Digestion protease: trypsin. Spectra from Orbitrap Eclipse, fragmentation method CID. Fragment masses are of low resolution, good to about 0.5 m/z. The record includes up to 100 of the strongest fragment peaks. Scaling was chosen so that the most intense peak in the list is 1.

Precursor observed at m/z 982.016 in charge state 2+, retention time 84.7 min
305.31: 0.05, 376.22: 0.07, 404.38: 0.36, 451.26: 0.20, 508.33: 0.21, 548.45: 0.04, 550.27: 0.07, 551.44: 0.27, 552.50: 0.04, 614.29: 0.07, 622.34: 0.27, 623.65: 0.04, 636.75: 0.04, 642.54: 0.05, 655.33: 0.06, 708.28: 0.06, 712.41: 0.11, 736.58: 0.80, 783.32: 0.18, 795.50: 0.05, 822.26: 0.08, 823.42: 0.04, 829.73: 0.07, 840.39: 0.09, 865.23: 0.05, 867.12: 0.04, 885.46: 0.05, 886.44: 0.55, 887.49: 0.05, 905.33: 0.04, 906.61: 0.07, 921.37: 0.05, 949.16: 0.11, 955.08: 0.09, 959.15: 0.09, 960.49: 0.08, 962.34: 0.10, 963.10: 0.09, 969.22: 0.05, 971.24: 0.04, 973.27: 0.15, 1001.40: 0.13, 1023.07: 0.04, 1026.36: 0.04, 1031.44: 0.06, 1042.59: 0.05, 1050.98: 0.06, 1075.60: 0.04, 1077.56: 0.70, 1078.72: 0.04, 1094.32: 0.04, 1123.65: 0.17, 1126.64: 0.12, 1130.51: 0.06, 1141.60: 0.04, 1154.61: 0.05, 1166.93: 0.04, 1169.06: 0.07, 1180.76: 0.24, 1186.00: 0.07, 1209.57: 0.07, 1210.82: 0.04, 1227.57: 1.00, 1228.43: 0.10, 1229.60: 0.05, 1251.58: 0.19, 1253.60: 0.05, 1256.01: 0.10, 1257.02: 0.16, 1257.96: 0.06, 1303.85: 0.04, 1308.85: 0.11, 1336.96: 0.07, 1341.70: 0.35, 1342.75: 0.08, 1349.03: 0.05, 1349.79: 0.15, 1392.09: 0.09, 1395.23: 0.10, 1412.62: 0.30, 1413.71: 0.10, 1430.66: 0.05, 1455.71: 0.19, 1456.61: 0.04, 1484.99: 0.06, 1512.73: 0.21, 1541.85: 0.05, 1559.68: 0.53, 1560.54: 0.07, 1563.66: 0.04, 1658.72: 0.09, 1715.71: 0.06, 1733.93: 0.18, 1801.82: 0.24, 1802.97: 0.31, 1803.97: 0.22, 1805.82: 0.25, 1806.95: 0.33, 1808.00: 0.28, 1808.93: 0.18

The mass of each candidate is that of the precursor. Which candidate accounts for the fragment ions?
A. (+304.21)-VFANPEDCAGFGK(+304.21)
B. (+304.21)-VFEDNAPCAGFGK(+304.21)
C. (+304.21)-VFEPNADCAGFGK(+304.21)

The peptide is (+304.21)-VFANPEDCAGFGK(+304.21) (A). Matching b and y ions: 24 for A, 19 for B and 19 for C.

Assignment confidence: 0.99
Peak annotations:
- a1, 376.22
- b1, 404.38
- y1, 451.26
- y2, 508.33
- b2, 551.44
- b2 13C, 552.50
- y9^2, 614.29
- b3, 622.34
- y3, 655.33
- y4, 712.41
- b4, 736.58
- y5, 783.32
- y6, 886.44
- y6 13C, 887.49
- b6, 962.34
- prec-H2O^2, 973.27
- y7, 1001.40
- b7, 1077.56
- b7 13C, 1078.72
- y8, 1130.51
- b8, 1180.76
- y9-H2O, 1209.57
- y9, 1227.57
- y9 13C, 1228.43
- b9, 1251.58
- b10, 1308.85
- y10, 1341.70
- y10 13C, 1342.75
- y11, 1412.62
- y11 13C, 1413.71
- b11, 1455.71
- b11 13C, 1456.61
- b12, 1512.73
- y12-H2O, 1541.85
- y12, 1559.68
- y12 13C, 1560.54